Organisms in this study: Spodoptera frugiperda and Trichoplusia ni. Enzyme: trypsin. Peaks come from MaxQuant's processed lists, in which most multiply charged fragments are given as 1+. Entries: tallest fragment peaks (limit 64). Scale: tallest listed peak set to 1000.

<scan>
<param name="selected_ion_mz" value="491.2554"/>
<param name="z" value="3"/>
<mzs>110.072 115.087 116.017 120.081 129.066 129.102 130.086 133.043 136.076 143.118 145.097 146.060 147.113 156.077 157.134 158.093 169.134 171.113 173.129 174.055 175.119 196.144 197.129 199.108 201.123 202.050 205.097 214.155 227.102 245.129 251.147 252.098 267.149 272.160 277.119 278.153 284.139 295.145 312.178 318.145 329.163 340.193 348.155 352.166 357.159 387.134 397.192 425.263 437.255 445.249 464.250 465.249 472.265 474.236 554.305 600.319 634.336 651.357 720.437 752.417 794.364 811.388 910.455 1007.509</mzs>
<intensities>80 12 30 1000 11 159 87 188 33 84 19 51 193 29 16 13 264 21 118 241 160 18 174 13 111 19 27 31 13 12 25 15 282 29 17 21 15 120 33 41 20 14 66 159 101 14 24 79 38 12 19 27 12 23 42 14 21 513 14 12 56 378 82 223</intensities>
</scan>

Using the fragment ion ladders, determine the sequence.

Precursor m/z 491.2554, charge 3+, neutral mass 1470.744 Da.

The y ladder begins at 19.018 (water plus a proton) and is read from the C-terminus:
y1 175.119: +156.101 = R
y2 312.178: +137.059 = H
y3 425.263: +113.085 = L/I
y4 554.305: +129.042 = E
y5 651.357: +97.052 = P
y6 811.388: +160.031 = C(+57.02)
y7 910.455: +99.067 = V
y8 1007.509: +97.054 = P
Delta mass, final y ion to intact peptide (MH+): 464.24 = a gap (residues unknown)

The b ladder begins at 1.007 (a proton) and is read from the N-terminus:
b2 295.145: +294.138 = a gap consistent with F + F
b3 352.166: +57.021 = G
b4 465.249: +113.083 = L/I

These singly charged ions give only part of the sequence: <294.138>GLPVC[Carbamidomethyl]PELHR. Leu and Ile weigh the same, so both are written L.

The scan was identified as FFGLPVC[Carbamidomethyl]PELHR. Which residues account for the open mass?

FF accounts for the 294.138 gap (calc. 294.137).
The peptide's calculated mass is 1470.744 Da.

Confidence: high
Peaks accounted for: 110.07 H immonium, 120.08 F immonium, 133.04 C(cam) immonium, 143.12 internal GL-CO, 158.09 y1-NH3, 169.13 internal PV-CO, 171.11 internal GL, 175.12 y1, 197.13 internal PV, 199.11 internal PE-CO, 205.10 internal FG, 227.10 internal PE, 267.15 a2, 295.15 b2, 312.18 y2, 352.17 b3, 357.16 internal PVC[Carbamidomethyl], 387.13 internal C[Carbamidomethyl]PE, 397.19 y6-H2O++, 425.26 y3, 437.26 a4, 465.25 b4, 554.31 y4, 634.34 y5-NH3, 651.36 y5, 794.36 y6-NH3, 811.39 y6, 910.46 y7, 1007.51 y8